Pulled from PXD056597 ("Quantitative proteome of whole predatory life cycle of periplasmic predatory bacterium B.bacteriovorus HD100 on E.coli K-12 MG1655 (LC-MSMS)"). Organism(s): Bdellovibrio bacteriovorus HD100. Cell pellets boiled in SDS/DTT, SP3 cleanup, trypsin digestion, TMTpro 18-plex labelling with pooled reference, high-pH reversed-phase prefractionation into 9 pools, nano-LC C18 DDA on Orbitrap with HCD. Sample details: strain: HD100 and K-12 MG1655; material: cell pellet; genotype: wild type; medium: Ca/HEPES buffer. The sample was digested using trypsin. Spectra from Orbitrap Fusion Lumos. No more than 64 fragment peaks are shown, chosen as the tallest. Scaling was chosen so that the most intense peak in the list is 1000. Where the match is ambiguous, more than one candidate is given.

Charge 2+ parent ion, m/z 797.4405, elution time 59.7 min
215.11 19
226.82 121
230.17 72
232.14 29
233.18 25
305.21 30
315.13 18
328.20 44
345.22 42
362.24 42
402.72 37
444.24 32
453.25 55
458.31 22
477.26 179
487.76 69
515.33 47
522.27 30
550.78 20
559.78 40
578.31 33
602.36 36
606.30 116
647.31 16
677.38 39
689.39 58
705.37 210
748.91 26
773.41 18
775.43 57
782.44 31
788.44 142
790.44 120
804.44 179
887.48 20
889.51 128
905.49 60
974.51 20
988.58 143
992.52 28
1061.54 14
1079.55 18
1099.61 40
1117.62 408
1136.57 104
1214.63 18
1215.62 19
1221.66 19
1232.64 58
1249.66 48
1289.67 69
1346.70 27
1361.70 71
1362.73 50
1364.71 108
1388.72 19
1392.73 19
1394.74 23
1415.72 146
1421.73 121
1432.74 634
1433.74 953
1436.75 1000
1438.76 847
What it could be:
#1 (tmtpro)-GDEVVTSSGILGR, almost certain
Mods: a TMTpro tag on the N-terminus
Chemical formula: C61[13C]7H117N17[15N]2O24
Calculated monoisotopic mass: 1592.8694 Da
Precursor mass error: -1.9 ppm
Explained intensity: 35%
Cleavages seen: 11 of 12
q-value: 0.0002
From protein: Sec translocon accessory complex subunit YajC (yajC, Q6MKZ1)
Residues: 66-78
Protein's organism: Bdellovibrio bacteriovorus
Matched peaks: 232.14: y2; 345.22: y3; 458.31: y4; 515.33: y5; 602.36: y6; 689.39: y7; 790.44: y8; 889.51: y9; 988.58: y10; 1117.62: y11; 1232.64: y12; 362.24: b1; 477.26: b2; 606.30: b3; 705.37: b4; 804.44: b5; 905.49: b6; 992.52: b7; 1079.55: b8; 1136.57: b9; 1249.66: b10; 215.11: y2-NH3; 328.20: y3-NH3; 773.41: y8-NH3; 1099.61: y11-H2O; 1214.63: y12-H2O; 1215.62: y12-NH3; 887.48: b6-H2O; 974.51: b7-H2O; 1061.54: b8-H2O; 578.31: a3; 677.38: a4; 1221.66: a10; 788.44: prec-H2O^2; 305.21: intact tag